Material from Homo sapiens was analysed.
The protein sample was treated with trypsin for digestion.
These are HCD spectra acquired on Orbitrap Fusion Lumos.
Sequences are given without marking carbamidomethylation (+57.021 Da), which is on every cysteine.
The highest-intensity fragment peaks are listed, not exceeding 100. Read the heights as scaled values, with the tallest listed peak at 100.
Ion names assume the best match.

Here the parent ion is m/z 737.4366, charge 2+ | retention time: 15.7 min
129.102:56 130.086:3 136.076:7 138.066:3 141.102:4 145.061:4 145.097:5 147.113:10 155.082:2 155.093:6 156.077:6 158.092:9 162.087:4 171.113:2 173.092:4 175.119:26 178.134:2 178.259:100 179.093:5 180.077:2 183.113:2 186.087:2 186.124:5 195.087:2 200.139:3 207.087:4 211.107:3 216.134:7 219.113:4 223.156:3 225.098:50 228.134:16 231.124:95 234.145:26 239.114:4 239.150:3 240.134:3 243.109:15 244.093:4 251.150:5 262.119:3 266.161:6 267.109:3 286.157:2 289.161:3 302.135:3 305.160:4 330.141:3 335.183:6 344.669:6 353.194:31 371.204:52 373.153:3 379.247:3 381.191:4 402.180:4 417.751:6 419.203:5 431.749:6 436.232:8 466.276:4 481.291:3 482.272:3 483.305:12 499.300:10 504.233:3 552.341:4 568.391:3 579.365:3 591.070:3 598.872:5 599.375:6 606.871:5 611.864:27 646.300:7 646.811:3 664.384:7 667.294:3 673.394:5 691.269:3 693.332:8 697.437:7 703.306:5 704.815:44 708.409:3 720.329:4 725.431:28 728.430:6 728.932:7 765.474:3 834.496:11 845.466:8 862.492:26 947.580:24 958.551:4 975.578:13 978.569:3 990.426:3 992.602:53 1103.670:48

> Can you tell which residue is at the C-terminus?
K = lysine.

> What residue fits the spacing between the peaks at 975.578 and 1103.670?
Peak-to-peak difference 128.092; matches lysine (K), residue mass 128.095.

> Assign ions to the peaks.
y1 +K at 147.113 | y2 +S at 234.145 | y3 +H at 371.204 | y4 +K at 499.300 | b2 +IN at 228.134 | b4 +VR at 483.305 | b6 +IE at 725.431 | b7 +H at 862.492 | b7++ at 431.749 | b8 +I at 975.578 | b9 +K at 1103.670 | b9++ at 552.341 | b11++ +HS at 664.384 | y1-H2O at 129.102 | y1-NH3 at 130.086 | y2-H2O at 216.134 | y3-H2O at 353.194 | y4-H2O at 481.291 | y4-NH3 at 482.272 | b2-NH3 at 211.107 | b4-NH3 at 466.276 | b5-NH3 at 579.365 | b6-NH3 at 708.409 | b7-NH3 at 845.466 | b8-NH3 at 958.551 | b10-H2O++ at 611.864 | a2 at 200.139 | a6 at 697.437 | a7 at 834.496 | a8 at 947.580 | prec-H2O++ at 728.430 | internal HIK at 379.247 | prec-H2O++ iso1 at 728.932

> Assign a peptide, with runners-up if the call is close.
INVRIEHIKHSK
Probability: 0.99
Lower-ranked matches: none found

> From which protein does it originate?
Large ribosomal subunit protein eL21 (RPL21, P46778), residues 89 to 100.

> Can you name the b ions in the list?
b2, b4, b6, b7, b8, b9 and b11.

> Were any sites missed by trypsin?
No cut occurred after R4 and K9, so the count is 2.

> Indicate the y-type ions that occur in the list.
y1, y2, y3 and y4.